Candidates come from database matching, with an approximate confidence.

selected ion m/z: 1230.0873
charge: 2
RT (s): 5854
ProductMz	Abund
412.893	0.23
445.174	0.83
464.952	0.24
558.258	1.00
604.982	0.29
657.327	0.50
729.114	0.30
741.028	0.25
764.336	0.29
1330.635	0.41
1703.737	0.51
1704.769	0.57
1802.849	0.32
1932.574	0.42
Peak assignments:
764.34,y6
1330.64,y12
1703.74,y16
1802.85,y17
445.17,b4
558.26,b5
657.33,b6
Putative peptide: C[Pyro-carbamidomethyl]STLLVVGDNSPAVEAVVEC[Carbamidomethyl]NSR (prob. 35%); else other (prob. 65%)
Measured neutral mass: 2458.160 Da

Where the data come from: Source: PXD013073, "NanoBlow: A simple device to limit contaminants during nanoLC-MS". organism=Mus musculus. Sample conditions: material: brain tryptic digest; dose: 100 ng peptide injected. The peptides result from digestion with trypsin. MS2 spectra: HCD, acquired on Q Exactive.